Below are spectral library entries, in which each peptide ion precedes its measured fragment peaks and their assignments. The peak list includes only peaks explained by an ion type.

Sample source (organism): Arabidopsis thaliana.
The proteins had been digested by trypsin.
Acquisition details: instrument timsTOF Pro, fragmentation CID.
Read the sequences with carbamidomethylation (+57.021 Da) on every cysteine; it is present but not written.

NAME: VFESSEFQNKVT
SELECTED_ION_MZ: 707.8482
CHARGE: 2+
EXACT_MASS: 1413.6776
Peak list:
- 1168.569/100% = y10
- 1039.522/64% = y9
- 461.273/34% = y4
- 376.198/33% = b3
- 661.291/32% = b6-H2O
- 736.404/27% = y6
- 1277.653/26% = b11-H2O
- 599.296/24% = b10^2 M+1
- 589.339/21% = y5
- 648.323/19% = b11^2
- 1196.567/19% = b10
- 952.485/18% = y8
- 865.452/17% = y7
- 598.793/17% = b10^2
- 247.149/15% = b2
- 826.378/15% = b7
- 463.224/12% = b4
- 342.218/10% = internal-NKV
- 371.208/10% = internal-QNK
- 532.248/10% = b5-H2O
- 219.152/10% = a2
//
Est. probability: 99%